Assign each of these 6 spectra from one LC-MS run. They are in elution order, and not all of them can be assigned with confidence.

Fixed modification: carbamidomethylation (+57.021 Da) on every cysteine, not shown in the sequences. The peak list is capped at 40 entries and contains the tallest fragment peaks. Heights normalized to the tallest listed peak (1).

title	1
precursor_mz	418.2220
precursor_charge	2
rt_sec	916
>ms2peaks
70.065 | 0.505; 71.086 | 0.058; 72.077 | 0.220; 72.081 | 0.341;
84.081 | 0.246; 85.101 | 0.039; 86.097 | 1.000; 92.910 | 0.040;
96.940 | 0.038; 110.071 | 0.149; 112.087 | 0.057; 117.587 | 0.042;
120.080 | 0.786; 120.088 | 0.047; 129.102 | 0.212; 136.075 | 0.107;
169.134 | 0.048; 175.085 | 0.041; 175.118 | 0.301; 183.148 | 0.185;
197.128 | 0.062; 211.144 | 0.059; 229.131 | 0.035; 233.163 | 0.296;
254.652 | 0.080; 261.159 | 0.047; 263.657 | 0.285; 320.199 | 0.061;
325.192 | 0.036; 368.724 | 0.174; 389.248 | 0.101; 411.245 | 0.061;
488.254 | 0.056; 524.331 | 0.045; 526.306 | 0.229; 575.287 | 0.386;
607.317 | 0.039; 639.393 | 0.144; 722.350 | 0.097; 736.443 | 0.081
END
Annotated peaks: 175.118 y1; 488.254 y4; 575.287 y5; 722.350 y6; 261.159 b2; 229.131 y2-17; 233.163 a2; 320.199 a3; 86.097 L/I immonium; 112.087 R-17 immonium; 120.080 F immonium
Possible peptides:
1) LFSQNAR | 0.70
Further peaks fit a co-eluting peptide: VPLHTLR, charge 2, m/z 418.26; its peaks: 197.128 b2; 389.248 y3; 526.306 y4; 639.393 y5; 736.443 y6

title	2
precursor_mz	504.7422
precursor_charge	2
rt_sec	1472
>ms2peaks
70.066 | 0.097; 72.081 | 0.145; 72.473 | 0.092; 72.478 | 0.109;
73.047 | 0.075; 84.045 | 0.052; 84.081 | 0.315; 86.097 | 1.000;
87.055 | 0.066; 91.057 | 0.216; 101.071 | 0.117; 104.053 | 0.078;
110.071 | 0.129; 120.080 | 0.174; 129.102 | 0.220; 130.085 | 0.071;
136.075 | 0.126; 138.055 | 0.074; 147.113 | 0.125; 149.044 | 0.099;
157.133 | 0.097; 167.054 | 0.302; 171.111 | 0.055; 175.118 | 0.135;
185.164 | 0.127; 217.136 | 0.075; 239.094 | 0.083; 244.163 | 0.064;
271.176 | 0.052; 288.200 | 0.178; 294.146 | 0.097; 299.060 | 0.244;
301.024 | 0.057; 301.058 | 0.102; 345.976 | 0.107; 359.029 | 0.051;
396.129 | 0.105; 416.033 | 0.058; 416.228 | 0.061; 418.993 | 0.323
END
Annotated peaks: 147.113 y1; 294.146 y2; 171.111 b2; 129.102 y1-18; 130.085 y1-17; 416.228 y3-64; 271.176 a3; 84.045 E-18 immonium; 84.081 K-17 immonium; 86.097 L/I immonium; 101.071 Q immonium; 104.053 M immonium
Possible peptides:
1) IGQTEWM[+15.9949]K | 0.90
Modifications: oxidation on M7; Theoretical neutral mass: 1007.4746 Da; Error: -4.7 ppm; Explained intensity: 39%; Backbone bonds with an ion: 3 of 7; Protein match: Methylene-tetrahydrofolate reductase C-terminal-like domain-containing protein (NITMOv2_0677, A0A0K2G830); Taxon: Nitrospira moscoviensis; Order not shown by the fragments: I1-G2, Q3-W6

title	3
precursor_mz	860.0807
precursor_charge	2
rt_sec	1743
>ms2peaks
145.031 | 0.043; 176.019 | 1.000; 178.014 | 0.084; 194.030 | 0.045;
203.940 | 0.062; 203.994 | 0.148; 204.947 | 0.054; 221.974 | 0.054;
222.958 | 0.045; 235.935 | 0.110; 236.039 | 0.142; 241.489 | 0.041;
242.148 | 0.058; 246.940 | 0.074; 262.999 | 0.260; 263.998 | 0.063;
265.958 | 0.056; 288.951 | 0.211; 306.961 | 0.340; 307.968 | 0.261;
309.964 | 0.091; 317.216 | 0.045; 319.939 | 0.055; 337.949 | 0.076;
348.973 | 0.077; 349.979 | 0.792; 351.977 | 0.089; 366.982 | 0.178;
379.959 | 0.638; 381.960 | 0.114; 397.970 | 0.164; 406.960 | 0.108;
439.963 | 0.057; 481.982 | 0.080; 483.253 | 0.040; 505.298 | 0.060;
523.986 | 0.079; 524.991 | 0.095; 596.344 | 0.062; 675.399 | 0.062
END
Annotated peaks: nothing assigned
Possible peptides: none found

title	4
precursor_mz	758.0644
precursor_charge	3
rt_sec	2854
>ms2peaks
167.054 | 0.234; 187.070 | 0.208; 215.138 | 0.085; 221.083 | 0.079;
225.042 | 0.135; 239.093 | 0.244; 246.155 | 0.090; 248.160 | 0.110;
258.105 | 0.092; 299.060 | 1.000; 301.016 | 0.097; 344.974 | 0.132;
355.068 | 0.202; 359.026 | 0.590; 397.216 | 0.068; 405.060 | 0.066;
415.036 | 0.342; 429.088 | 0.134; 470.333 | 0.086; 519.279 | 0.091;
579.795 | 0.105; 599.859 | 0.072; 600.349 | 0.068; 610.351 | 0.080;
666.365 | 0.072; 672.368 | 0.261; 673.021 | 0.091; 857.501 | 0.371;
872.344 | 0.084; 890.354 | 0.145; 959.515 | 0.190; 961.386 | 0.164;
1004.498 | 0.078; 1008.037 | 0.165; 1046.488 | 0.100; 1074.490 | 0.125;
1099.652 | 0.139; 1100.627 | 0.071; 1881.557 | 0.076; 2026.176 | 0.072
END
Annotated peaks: nothing assigned
Possible peptides: no reliable match

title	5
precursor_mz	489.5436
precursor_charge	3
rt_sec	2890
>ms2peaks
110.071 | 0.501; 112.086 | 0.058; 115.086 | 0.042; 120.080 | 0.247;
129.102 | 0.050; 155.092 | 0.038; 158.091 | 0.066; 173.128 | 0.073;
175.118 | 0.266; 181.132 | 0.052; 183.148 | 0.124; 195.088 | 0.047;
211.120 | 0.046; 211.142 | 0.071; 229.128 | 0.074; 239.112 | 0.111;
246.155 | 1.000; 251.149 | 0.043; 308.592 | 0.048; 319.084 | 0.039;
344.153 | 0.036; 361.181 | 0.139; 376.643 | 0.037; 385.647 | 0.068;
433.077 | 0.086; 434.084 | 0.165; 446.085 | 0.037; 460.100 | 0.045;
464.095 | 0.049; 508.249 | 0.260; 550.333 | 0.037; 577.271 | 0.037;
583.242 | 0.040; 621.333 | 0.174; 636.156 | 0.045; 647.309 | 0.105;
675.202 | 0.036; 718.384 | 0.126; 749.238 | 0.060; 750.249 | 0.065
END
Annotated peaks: nothing assigned
Possible peptides: unassigned

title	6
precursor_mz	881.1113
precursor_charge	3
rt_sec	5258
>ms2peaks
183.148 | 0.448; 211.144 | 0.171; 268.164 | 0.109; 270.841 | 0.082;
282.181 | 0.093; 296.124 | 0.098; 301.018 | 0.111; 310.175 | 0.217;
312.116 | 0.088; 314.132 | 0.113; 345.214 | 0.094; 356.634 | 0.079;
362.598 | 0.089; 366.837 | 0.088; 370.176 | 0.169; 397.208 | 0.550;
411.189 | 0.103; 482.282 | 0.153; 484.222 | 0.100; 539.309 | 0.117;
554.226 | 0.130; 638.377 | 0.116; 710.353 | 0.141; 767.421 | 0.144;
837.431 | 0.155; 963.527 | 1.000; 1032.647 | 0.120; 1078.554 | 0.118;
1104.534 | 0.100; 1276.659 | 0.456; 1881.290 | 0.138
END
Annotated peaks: 482.282 y4; 539.309 y5; 638.377 y6; 767.421 y7; 963.527 y9; 1078.554 y10; 1276.659 y12; 268.164 b3; 397.208 b4; 183.148 int(PI-28); 211.144 int(PI); 282.181 int(API); 296.124 int(DPT-18); 314.132 int(DPT); 411.189 int(PTDP)
Possible peptides:
1) GPIEEALMGAPIADPTDPVEVGHVAR | 0.90
Modifications: none; Theoretical neutral mass: 2640.3218 Da; Error: -3.7 ppm; Explained intensity: 67%; Backbone bonds with an ion: 9 of 25; Protein match: Putative NiFe hydrogenase large subunit (NITMOv2_1640, A0A088NAA0); Taxon: Nitrospira moscoviensis; Order not shown by the fragments: G1-I3, E5-D14, P15-T16, P18-V19, H23-R26

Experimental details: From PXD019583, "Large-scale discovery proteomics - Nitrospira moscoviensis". The sample material stems from Nitrospira moscoviensis. Sample details: run type: fraction series; strain: M-1; genome: NZ_CP011801.1; material: cells; medium: NOB mineral salts medium with nitrite; setting: membrane bioreactor, steady state; extract: soluble protein fraction, high pH reversed-phase fractionated; fraction: high pH fraction 4. Enzyme used for proteolysis: trypsin. Data acquired on Q Exactive.